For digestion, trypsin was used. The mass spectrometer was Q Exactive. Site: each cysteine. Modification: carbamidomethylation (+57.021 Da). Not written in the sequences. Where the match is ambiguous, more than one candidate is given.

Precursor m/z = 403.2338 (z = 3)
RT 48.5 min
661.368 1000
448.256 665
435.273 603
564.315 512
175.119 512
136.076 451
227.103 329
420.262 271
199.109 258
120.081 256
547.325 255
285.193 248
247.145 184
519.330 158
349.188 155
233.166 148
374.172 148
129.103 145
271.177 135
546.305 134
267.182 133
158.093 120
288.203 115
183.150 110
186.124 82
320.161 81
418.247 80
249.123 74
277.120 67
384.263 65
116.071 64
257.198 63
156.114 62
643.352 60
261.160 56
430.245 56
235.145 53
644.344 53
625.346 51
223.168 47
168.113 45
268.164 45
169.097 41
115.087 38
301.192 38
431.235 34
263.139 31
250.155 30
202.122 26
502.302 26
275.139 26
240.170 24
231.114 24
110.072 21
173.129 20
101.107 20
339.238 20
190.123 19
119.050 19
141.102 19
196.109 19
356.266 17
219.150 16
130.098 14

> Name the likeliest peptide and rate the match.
{"KGVYVPEFLR": "99%"}

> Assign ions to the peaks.
101.107 a1, 120.081 Imm-F, 136.076 Imm-Y, 158.093 y1-NH3, 168.113 b2-H2O, 169.097 b2-NH3, 175.119 y1, 186.124 b2, 199.109 int. PE-CO, 227.103 int. PE, 233.166 int. FL-CO, 235.145 int. VY-CO, 249.123 int. EF-CO, 257.198 a3, 261.160 int. FL, 263.139 int. VY, 267.182 b3-H2O, 268.164 b3-NH3, 271.177 y2-NH3, 277.120 int. EF, 285.193 b3, 288.203 y2, 320.161 int. GVY, 374.172 int. PEF, 418.247 y3-NH3, 420.262 a4, 430.245 b4-H2O, 435.273 y3, 448.256 b4, 519.330 a5, 546.305 y4-H2O, 547.325 b5, 564.315 y4, 643.352 y5-H2O, 644.344 y5-NH3, 661.368 y5

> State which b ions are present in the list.
b2, b3, b4 and b5.

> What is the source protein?
OmpA family protein (FUT82_09680, A0AAE6ITW8, Treponema phagedenis), residues 414 to 423 (not unique: other genes encoding it, 1).